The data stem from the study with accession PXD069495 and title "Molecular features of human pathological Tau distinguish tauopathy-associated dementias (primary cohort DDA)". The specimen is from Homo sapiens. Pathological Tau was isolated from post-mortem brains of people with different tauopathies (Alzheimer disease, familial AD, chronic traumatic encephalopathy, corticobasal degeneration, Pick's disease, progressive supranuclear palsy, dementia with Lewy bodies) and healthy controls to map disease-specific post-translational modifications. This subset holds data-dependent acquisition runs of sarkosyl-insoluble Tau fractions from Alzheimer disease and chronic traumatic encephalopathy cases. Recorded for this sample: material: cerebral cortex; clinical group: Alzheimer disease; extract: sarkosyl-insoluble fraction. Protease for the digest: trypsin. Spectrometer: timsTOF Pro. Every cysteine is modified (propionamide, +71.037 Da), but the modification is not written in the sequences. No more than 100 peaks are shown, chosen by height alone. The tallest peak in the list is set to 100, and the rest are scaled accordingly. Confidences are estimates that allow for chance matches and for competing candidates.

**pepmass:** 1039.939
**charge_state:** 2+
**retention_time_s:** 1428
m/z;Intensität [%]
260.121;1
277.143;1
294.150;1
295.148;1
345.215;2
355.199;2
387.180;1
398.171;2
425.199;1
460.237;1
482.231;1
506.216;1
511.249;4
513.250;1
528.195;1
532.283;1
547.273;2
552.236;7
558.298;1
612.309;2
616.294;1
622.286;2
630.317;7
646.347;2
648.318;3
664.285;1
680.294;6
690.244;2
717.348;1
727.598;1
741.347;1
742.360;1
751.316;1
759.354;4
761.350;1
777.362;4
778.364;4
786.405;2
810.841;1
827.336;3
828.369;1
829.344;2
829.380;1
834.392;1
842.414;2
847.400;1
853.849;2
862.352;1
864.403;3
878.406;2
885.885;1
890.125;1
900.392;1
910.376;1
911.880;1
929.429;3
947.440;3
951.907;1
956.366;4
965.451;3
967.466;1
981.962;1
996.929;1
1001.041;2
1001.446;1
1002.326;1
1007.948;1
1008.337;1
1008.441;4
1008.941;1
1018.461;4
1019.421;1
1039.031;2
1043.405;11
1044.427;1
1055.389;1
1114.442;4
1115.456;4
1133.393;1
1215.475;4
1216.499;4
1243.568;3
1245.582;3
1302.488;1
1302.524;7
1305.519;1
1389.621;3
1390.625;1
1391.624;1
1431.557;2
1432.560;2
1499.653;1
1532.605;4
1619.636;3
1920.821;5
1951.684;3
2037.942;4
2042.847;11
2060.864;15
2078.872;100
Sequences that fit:
  SATLSSTESTASEM[Oxidation]QEEM[Oxidation]K | 99%
Modifications: oxidation on M14 and oxidation on M18; Calculated mass: 2077.8667 Da; Bonds covered: 15 of 18; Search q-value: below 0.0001; Source protein: A-kinase anchor protein 12 (AKAP12, Q02952); Residues: 640-658; Organism: Homo sapiens
Ion assignments: 260.121 b3, 294.150 y2, 355.199 b4-H2O, 460.237 b5, 547.273 b6, 552.236 y4, 616.294 y5-CH4SO, 630.317 b7-H2O, 648.318 b7, 680.294 y5, 759.354 b8-H2O, 777.362 b8, 827.336 y6, 853.849 y15 2+, 864.403 b9, 910.376 y16 2+, 947.440 b10-H2O, 951.907 y17-H2O 2+, 956.366 y7, 965.451 b10, 1007.948 p-CH4SO 2+, 1018.461 b11-H2O, 1043.405 y8, 1114.442 y9, 1115.456 y9 iso1, 1215.475 y10, 1302.524 y11, 1431.557 y12, 1432.560 y12 iso1, 1532.605 y13, 1619.636 y14, 1920.821 y17, 2078.872 p